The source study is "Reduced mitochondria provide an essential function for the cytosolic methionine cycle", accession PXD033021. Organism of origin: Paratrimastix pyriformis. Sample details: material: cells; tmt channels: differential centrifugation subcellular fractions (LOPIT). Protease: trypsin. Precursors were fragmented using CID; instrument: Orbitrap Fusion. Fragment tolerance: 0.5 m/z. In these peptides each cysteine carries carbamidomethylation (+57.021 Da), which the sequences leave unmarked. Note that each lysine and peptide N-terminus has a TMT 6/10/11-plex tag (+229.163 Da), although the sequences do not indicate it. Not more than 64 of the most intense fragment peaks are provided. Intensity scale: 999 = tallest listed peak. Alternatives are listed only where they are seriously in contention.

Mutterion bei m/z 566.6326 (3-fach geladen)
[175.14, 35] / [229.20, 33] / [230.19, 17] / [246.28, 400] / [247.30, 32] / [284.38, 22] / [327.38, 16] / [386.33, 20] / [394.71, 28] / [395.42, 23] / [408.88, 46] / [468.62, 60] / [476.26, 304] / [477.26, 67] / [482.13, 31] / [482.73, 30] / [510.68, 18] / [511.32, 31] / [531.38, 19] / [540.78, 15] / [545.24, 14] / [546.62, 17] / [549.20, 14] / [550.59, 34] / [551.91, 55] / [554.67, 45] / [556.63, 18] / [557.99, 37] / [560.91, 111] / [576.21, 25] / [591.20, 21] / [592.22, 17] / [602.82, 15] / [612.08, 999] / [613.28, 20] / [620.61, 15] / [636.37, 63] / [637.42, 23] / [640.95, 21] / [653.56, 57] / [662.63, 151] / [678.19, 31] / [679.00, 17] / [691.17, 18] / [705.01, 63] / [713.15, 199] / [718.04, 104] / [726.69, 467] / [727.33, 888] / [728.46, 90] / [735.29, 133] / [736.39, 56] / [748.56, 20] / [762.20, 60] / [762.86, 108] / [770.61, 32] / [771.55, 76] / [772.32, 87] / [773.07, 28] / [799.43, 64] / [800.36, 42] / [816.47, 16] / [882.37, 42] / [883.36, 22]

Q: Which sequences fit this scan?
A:
1) RPLGYFGSDTEAR, 0.99

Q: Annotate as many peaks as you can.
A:
- 175.14: y1
- 246.28: y2
- 476.26: y4
- 591.20: y5
- 735.29: y7
- 882.37: y8
- 551.91: y10++
- 386.33: b1
- 612.08: b9++
- 662.63: b10++
- 727.33: b11++
- 762.86: b12++
- 229.20: y2-NH3
- 718.04: b11-H2O++
- 560.91: precursor-H2O+++
- 477.26: y4 M+1
- 736.39: y7 M+1
- 883.36: y8 M+1

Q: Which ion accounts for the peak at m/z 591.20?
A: m/z 591.20 is identified as y5, representing the last 5 residues (DTEAR), charge 1+.

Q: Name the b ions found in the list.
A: b1, b9, b10, b11 and b12.